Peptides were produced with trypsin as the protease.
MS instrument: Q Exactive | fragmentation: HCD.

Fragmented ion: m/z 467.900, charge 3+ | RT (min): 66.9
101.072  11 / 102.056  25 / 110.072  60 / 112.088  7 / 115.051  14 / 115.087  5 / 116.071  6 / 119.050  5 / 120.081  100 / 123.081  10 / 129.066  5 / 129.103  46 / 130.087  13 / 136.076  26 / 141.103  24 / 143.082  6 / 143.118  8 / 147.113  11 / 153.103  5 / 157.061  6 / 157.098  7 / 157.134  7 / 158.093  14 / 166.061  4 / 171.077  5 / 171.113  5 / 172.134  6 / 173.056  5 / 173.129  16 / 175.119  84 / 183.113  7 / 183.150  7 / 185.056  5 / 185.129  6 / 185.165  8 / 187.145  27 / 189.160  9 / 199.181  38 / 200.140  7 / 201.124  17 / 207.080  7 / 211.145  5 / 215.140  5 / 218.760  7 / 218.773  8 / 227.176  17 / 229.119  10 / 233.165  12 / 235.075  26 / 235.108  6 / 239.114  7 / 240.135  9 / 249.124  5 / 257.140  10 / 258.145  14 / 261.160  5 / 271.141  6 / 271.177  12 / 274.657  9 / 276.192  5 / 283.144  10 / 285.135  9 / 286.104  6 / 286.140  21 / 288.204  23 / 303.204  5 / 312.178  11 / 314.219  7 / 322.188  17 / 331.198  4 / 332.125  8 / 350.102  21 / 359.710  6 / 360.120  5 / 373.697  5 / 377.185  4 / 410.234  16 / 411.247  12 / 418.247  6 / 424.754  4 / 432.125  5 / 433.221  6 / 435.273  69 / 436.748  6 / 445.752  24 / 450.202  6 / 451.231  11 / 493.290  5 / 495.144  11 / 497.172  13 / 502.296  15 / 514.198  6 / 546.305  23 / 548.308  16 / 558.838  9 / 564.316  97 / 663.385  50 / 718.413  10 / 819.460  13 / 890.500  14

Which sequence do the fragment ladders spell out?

The precursor is at m/z 467.900, its charge is 3+, and its neutral mass is 1400.678 Da.

Here is the y series, read from the C-terminus and starting from water plus a proton (19.018):
y1 175.119: +156.101 = R
y2 288.204: +113.085 = L/I
y3 435.273: +147.069 = F
y4 564.316: +129.043 = E
y5 663.385: +99.069 = V
Gap from the last y ion to MH+: 738.30 = a gap, left open

From the N-terminus, the b series, with one proton (1.007) as its origin:
b2 235.075: +234.068 = a mass that would fit M(+15.99) + S
b3 350.102: +115.027 = D
b4 497.172: +147.070 = F

From b 497.172, y 663.385 and the neutral mass: 242.14 = a mass that would fit E + L/I, or K + N

These steps get as far as {234.068}DF{242.14}VEFLR, leaving the gaps open. L = Leu or Ile.

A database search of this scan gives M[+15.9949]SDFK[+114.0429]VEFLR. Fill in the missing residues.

- M[+15.9949]S: calculated 234.067, observed 234.068
- K[+114.0429]: calculated 242.138, observed 242.14
Whole peptide: calculated 1400.676 Da, measured 1400.678.

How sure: confident
Peak labels: 102.06 -> imm. E | 112.09 -> imm. R-NH3 | 120.08 -> imm. F | 158.09 -> y1-NH3 | 171.08 -> b2-CH4SO | 175.12 -> y1 | 207.08 -> a2 | 235.08 -> b2 | 271.18 -> y2-NH3 | 286.10 -> b3-CH4SO | 288.20 -> y2 | 350.10 -> b3 | 418.25 -> y3-NH3 | 435.27 -> y3 | 497.17 -> b4 | 546.31 -> y4-H2O | 564.32 -> y4 | 663.39 -> y5